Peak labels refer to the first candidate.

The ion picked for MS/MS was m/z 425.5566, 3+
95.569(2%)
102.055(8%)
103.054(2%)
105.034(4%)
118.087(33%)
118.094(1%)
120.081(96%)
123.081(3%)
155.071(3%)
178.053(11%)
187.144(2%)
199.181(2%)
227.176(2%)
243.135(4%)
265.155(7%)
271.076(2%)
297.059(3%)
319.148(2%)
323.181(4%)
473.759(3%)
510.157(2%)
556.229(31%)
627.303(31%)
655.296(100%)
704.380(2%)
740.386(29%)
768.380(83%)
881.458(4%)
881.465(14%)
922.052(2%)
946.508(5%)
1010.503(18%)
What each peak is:
118.09  y1 +V
265.16  y2 +F
556.23  b4
655.30  b5 +V
768.38  b6 +L
881.47  b7 +L
1010.50  b8 +E
319.15  b5-H2O++
704.38  b6-CH4SO
946.51  b8-CH4SO
627.30  a5
740.39  a6
199.18  LL-CO internal
227.18  LL internal
243.14  LE internal
102.06  immonium E
120.08  immonium F
Potential peptides:
#1 RDHM(ox)VLLEFV 0.90
#2 RDH(ox)MVLLEFV 0.10
Modified residues: oxidation on M4
Elemental formula: C57H91N15O16S
Calculated mass: 1273.6489 Da
Matched intensity: 91%
Bond coverage: 6 of 9
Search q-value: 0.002
Specificity: one end was not made by the enzyme
Order taken from the database: R1-M4

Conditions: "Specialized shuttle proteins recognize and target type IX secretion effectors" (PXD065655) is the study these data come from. Species sampled: Flavobacterium johnsoniae. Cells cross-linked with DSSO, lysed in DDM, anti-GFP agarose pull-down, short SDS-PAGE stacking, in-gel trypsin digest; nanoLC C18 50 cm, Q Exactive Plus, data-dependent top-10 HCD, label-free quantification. The digestion used trypsin. Run on Q Exactive Plus. Charge deconvolution was applied to those fragments whose charge was readable.